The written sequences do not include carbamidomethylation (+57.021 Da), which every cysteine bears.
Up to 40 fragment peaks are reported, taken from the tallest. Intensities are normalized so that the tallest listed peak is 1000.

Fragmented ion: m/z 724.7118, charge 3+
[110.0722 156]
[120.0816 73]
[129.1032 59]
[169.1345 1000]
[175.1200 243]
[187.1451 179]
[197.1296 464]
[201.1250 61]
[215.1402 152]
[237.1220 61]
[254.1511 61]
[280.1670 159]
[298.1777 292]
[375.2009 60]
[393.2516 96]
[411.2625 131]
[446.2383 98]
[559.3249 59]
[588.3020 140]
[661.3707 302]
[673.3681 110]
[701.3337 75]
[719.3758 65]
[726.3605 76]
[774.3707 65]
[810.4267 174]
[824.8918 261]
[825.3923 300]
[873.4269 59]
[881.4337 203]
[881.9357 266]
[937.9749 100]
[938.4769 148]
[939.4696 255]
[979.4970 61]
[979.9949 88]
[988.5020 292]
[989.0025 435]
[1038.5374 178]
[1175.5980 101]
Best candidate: PVTLLTEQDHVEHNLAAER (near certain, 99%)
Calculated mass: 2171.0971 Da | Source protein: Acetyl-coenzyme A thioesterase (ACOT12, Q8WYK0) | Taxon: Homo sapiens | Order not shown by the fragments: P1-V2, E7-D9, A17-E18
Peaks accounted for: y1 = 175.12; y3 = 375.20; y4 = 446.24; y5 = 559.32; y5++ = 280.17; y6 = 673.37; y7 = 810.43; y8 = 939.47; y9 = 1038.54; y10 = 1175.60; y10++ = 588.30; y13++ = 774.37; y14++ = 824.89; y15++ = 881.43; y16++ = 937.97; y17++ = 988.50; b2 = 197.13; b3 = 298.18; b4 = 411.26; y12-NH3++ = 701.33; y17-NH3++ = 979.99; b4-H2O = 393.25; a2 = 169.13; int(TL-CO) = 187.15; int(VT) = 201.13; int(TL) = 215.14; H immonium = 110.07; y14++ 13C = 825.39; y15++ 13C = 881.94; y16++ 13C = 938.48; y17++ 13C = 989.00

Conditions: The sample was obtained from Homo sapiens. Conditions of this sample: method: Q Exactive, LC-MS/MS. Protease: trypsin. These are HCD spectra.